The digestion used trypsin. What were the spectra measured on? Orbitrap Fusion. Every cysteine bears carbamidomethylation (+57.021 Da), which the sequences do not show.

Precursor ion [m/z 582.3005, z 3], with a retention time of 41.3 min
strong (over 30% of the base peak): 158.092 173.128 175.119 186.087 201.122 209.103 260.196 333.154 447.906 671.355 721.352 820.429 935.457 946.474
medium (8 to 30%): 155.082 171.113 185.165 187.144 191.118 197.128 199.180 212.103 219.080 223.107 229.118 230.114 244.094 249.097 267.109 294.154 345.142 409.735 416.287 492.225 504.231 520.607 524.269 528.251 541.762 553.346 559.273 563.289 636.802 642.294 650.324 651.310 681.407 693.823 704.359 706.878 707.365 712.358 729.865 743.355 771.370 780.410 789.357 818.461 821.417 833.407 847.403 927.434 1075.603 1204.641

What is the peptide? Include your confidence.
NAFAHESGIHQHGVLK
Est. probability: 0.99
Could also be: none

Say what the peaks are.
a2 (158.092); b2 (186.087); y2 (260.196); internal HGV (294.154); b3 (333.154); y7^2+ (409.735); y4 (416.287); y14^3+ (520.607); y5 (553.346); y12^2+ (671.355); y6 (681.407); b13^2+ (693.823); y13^2+ (706.878); b14^2+ (743.355); y14^2+ (780.410); y7 (818.461); b9 (927.434); y10 (1075.603); y11 (1204.641)